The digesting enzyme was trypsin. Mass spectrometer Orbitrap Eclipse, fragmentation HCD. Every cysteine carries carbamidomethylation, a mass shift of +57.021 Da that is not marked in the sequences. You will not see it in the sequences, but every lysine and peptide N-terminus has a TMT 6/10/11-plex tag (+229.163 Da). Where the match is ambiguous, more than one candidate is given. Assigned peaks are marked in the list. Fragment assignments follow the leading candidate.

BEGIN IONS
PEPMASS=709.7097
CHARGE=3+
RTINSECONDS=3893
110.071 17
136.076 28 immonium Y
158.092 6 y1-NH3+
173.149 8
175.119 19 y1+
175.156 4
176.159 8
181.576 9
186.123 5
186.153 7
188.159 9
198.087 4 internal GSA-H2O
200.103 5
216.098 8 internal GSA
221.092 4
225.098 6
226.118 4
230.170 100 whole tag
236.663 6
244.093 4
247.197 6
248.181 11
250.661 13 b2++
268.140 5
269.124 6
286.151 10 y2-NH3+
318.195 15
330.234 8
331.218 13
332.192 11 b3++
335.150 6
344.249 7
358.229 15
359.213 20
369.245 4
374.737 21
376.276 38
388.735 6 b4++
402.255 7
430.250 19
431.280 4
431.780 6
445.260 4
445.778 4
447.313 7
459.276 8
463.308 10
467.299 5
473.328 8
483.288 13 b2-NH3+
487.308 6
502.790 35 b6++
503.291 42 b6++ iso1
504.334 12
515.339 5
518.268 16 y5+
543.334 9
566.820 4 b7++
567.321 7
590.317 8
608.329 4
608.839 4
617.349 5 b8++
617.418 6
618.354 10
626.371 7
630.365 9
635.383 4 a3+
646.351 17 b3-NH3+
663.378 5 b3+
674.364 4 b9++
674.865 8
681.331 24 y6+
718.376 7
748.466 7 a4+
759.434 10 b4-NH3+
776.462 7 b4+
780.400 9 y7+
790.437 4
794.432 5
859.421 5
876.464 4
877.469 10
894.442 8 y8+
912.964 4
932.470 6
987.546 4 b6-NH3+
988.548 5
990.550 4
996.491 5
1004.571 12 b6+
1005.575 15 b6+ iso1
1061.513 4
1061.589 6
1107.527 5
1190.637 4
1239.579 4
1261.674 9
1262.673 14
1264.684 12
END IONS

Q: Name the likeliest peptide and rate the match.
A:
#1 RNYILDQTNVYGSAQR (prob. 0.99)
Likely co-fragmented peptide: QTMQVDEHARPQTTLEQLQK, charge 4, m/z 710.63; its peaks: 376.28 y1+, 459.28 b2+, 504.33 y2+, 590.32 b3+, 617.42 y3+, 718.38 b4+, 932.47 b6+, 1061.51 b7+